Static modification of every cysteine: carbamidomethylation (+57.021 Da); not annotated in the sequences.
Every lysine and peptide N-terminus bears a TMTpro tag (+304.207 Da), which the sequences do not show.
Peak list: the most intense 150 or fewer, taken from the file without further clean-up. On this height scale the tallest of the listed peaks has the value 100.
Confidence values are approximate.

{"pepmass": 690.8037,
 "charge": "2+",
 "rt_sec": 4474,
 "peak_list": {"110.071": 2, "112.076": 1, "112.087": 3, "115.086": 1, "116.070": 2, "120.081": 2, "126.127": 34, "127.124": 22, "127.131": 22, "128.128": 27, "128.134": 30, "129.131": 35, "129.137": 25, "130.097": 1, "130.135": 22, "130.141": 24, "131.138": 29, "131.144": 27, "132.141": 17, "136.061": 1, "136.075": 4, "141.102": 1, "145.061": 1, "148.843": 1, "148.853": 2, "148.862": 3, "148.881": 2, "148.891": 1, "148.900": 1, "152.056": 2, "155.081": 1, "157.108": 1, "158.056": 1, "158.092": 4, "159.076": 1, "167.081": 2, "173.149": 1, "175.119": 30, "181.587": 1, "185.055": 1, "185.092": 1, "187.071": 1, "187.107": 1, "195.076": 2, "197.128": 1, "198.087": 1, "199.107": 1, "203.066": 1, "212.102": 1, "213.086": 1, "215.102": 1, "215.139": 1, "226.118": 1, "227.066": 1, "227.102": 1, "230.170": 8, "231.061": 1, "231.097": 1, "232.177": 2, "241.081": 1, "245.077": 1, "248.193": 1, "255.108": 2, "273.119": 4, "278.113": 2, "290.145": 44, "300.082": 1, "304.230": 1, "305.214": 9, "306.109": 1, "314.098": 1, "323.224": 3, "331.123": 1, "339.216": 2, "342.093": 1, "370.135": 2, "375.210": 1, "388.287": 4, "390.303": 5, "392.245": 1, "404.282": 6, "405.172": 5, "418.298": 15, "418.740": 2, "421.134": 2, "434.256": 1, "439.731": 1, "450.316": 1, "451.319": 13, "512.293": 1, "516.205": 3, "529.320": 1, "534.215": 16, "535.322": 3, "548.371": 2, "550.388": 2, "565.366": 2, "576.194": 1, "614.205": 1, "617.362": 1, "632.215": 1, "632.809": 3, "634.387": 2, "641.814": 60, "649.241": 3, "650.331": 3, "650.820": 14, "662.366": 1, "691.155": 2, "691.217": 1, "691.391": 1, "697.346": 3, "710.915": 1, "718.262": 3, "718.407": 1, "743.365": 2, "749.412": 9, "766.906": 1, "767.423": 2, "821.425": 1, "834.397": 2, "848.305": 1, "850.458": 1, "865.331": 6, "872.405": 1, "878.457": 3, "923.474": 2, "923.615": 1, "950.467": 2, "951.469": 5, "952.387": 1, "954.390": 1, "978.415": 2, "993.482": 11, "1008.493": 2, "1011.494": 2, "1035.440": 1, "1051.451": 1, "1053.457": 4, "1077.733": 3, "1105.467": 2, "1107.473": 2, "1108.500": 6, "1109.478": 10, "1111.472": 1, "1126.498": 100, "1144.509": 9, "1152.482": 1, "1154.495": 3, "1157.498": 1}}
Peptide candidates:
#1 LFS[+79.9663]DEDDR - 0.99
Modified residues: phosphorylation on S3; Intensity explained: 63%; Cleavages seen: 7 of 7; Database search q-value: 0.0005; Neutral mass: 1379.593 Da
Fragment assignments: immonium R-NH3 112.087, immonium F 120.081, reporter ion 126.127, reporter ion 127.124, reporter ion 127.131, reporter ion 128.128, reporter ion 128.134, reporter ion 129.131, reporter ion 129.137, reporter ion 130.135, reporter ion 130.141, reporter ion 131.138, reporter ion 131.144, reporter ion 132.141, y1-H2O 157.108, y1-NH3 158.092, y1 175.119, int(DD-CO) 203.066, int(DE-H2O) 227.066, int(DD) 231.061, int(DE) 245.077, y2-NH3 273.119, y2 290.145, cleaved tag 305.214, a1 390.303, y3 405.172, b1 418.298, y4-H2O 516.205, y4 534.215, b2 565.366, y5-NH3 632.215, b3-H3PO4 634.387, precursor-H3PO4++ 641.814, y5 649.241, y6-H3PO4 718.262, b4-H3PO4 749.412, y7-H3PO4 865.331, b5-H3PO4 878.457, b6-H3PO4 993.482

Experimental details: Sample organism: Mus musculus. Sample conditions: material: chondrocytes; extract: phosphopeptide enriched (Fe-NTA); fraction: 11. Protein digestion was performed with trypsin. Instrument for these spectra: Orbitrap Fusion Lumos.